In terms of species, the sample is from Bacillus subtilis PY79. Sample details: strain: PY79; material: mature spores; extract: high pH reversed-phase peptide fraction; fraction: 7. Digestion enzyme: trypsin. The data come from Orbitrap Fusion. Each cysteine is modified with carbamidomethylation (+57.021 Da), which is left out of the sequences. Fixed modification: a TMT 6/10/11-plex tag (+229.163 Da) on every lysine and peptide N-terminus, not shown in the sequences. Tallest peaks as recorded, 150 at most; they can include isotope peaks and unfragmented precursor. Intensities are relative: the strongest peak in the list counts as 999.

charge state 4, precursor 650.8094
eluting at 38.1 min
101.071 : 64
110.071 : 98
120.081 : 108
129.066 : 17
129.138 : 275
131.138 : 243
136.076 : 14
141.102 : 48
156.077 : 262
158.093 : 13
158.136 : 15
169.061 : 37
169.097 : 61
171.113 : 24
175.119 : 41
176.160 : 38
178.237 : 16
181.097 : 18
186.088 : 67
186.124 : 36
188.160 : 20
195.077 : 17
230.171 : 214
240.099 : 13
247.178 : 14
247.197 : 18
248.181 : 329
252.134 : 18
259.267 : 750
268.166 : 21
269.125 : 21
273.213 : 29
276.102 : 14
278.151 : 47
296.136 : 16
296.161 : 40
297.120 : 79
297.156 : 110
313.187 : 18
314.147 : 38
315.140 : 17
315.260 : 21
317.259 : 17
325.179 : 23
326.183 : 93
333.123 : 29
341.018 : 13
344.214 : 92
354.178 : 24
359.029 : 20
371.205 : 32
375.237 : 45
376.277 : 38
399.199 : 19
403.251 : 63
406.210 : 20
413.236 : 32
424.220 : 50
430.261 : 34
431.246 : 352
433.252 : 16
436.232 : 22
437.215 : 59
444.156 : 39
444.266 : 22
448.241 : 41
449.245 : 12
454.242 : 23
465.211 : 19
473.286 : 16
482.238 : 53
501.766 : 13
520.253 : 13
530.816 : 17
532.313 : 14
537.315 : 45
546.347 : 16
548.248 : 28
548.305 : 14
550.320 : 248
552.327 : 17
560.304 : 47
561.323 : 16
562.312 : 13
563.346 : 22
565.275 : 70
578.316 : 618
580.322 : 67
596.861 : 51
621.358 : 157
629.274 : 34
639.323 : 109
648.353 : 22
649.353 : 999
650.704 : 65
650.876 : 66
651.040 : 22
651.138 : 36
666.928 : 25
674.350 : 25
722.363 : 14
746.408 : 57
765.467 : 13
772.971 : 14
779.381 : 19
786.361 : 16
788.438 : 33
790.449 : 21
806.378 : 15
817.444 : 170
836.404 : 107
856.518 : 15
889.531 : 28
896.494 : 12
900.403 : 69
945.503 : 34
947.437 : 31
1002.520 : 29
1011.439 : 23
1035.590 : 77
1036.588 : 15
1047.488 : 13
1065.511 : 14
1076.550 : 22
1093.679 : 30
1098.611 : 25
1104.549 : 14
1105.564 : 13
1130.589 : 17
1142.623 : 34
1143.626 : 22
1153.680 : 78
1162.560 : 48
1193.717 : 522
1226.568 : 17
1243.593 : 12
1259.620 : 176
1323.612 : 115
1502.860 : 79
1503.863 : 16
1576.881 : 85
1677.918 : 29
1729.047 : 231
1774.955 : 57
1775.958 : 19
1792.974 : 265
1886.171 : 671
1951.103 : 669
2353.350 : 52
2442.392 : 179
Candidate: NSFAPAQGQM[+15.9949]PPTQGGM[+15.9949]GQQGLH (almost certain, 99%)
PTMs: oxidation on M10 and oxidation on M17
Formula: C106[13C]4H171N32[15N]O36S2
Theoretical neutral mass: 2599.2110 Da
Explained intensity: 37%
Bonds covered: 16 of 22
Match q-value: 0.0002
Protein match: Spore coat protein F-like protein YhcQ (yhcQ, P54601)
Location: 195-217
Species: Bacillus subtilis
Observed mass: 2599.208 Da
Assigned peaks: 156.077 (y1) | 326.183 (y3) | 454.242 (y4) | 639.323 (y6) | 786.361 (y7) | 900.403 (y9) | 1226.568 (y12) | 1323.612 (y13) | 344.214 (b1) | 431.246 (b2) | 578.316 (b3) | 746.408 (b5) | 817.444 (b6) | 945.503 (b7) | 1002.520 (b8) | 1130.589 (b9) | 436.232 (y4-H2O) | 437.215 (y4-NH3) | 565.275 (y5-NH3) | 722.363 (y7-CH4SO) | 779.381 (y8-CH4SO) | 836.404 (y9-CH4SO) | 1011.439 (y10-NH3) | 1065.511 (y11-CH4SO) | 1162.560 (y12-CH4SO) | 1259.620 (y13-CH4SO) | 413.236 (b2-H2O) | 560.304 (b3-H2O) | 403.251 (a2) | 550.320 (a3) | 278.151 (internal PPT-H2O) | 296.161 (internal PPT) | 297.156 (internal PAQ) | 314.147 (internal QGQ) | 333.123 (internal GQM[+15.9949]) | 354.178 (internal PAQG) | 424.220 (internal PPTQ) | 482.238 (internal PAQGQ) | 629.274 (internal PAQGQM[+15.9949]) | 101.071 (imm(Q)) | 110.071 (imm(H)) | 120.081 (imm(F)) | 230.171 (whole tag) | 129.138 (reporter ion) | 131.138 (reporter ion)